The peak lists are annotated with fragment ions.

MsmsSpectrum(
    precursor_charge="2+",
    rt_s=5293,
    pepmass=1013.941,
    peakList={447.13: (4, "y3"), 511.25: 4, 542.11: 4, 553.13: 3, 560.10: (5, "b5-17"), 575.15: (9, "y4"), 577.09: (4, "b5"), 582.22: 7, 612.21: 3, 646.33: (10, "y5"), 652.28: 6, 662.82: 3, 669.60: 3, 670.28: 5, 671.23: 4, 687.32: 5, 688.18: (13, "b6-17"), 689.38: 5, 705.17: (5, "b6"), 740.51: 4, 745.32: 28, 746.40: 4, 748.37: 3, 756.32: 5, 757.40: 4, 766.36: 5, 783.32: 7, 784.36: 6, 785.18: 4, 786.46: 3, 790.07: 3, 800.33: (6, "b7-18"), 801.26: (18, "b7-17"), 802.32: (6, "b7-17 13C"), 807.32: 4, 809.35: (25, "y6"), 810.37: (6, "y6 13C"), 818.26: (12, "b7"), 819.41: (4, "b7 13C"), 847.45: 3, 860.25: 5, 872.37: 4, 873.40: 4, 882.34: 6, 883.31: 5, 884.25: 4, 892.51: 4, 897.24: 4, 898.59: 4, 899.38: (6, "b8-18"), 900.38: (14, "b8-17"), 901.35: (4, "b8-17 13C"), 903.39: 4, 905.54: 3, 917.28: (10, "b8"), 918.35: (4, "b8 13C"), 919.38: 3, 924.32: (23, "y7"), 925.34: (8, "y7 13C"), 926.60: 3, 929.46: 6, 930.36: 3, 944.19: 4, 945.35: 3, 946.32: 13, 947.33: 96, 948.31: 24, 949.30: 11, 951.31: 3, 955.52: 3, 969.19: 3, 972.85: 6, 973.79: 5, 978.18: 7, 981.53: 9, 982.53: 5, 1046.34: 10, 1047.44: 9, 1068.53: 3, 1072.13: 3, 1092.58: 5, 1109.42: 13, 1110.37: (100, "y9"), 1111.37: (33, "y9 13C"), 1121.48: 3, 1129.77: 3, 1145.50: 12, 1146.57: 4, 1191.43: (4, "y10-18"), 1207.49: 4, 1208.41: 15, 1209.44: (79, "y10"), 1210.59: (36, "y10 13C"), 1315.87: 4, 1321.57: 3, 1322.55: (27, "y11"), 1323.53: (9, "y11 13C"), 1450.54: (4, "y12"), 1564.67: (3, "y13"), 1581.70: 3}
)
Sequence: TDMDNQIVVSDYAQM[+15.9949]DR[+10.0083] [very strong]
Modified residues: oxidation on M15 and a heavy SILAC label on R17; Chemical formula: C75[13C]6H129N19[15N]4O33S2; Theoretical neutral mass: 2025.8647 Da; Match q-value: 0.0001; Species: Homo sapiens; Neutral mass: 2025.867 Da; Order not shown by the fragments: T1-D4, V9-S10, M15-R17

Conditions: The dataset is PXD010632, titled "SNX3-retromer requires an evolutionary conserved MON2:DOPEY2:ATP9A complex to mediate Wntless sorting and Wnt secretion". The sample is from Homo sapiens. Sample conditions: strain: RPE-1; material: cell lysate; extract: GFP nanotrap immunoprecipitation; silac channels: GFP (light), GFP-SNX3 (medium), GFP-SNX12 (heavy). Cleavage enzyme: trypsin. Note that the data were acquired on LTQ Orbitrap Velos with CID fragmentation. The fragment scans are low resolution (about ±0.5 m/z).